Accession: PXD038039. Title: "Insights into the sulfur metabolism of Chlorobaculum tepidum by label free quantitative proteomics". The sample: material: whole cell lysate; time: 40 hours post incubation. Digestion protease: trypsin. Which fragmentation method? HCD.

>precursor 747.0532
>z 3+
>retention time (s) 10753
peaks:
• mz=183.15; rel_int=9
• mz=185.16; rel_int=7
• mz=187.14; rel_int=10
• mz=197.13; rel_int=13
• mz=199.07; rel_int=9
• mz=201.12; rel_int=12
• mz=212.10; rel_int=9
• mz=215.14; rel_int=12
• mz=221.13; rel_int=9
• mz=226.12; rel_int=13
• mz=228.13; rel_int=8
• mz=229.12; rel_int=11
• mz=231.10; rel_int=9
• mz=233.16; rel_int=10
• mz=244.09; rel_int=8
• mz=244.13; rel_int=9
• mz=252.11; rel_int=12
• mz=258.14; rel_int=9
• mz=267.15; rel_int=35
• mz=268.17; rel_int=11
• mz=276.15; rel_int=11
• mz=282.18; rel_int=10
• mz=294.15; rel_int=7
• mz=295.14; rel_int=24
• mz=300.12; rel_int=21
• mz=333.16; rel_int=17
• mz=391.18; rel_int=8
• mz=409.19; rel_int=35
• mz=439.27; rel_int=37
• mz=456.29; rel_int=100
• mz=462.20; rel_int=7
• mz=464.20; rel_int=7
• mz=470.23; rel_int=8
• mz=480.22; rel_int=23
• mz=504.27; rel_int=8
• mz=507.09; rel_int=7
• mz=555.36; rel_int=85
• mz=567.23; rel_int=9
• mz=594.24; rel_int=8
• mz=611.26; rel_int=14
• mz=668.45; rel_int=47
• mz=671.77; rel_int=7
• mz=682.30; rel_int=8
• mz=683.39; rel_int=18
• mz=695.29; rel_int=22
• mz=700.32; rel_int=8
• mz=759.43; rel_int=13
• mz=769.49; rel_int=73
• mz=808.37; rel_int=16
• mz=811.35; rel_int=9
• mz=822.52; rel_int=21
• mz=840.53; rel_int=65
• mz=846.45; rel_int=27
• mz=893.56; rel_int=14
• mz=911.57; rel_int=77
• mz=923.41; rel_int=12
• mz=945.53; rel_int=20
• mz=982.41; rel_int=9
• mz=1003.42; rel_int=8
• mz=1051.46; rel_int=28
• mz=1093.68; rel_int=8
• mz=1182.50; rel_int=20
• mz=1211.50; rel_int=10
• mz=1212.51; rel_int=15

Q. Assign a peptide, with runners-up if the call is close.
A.
1. FFNAMAETSETVAATLVPAIR 99%

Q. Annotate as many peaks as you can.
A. internal TL-CO at 187.14; internal VP at 197.13; internal TV at 201.12; internal TL at 215.14; internal AAT-H2O at 226.12; internal ET at 231.10; internal AAT at 244.13; a2 at 267.15; internal VPA at 268.17; internal PAI at 282.18; b2 at 295.14; internal FNA at 333.16; b3 at 409.19; y4-NH3 at 439.27; y4 at 456.29; internal FNAM at 464.20; b4 at 480.22; y5 at 555.36; b5-NH3 at 594.24; b5 at 611.26; y6 at 668.45; b6 at 682.30; y7 at 769.49; b7 at 811.35; y8-H2O at 822.52; y8 at 840.53; y9-H2O at 893.56; y9 at 911.57; y11-H2O at 1093.68; b11-H2O at 1211.50
Likely interfering peptide: NHWEQIDQMLVSAALLDEK, charge 3, m/z 747.37; its peaks: b2 at 252.11; y2 at 276.15; y3 at 391.18; y4 at 504.27; b4 at 567.23; b5 at 695.29; y7 at 759.43; b6 at 808.37; y8 at 846.45; b7 at 923.41; y9 at 945.53; b8 at 1051.46; b9 at 1182.50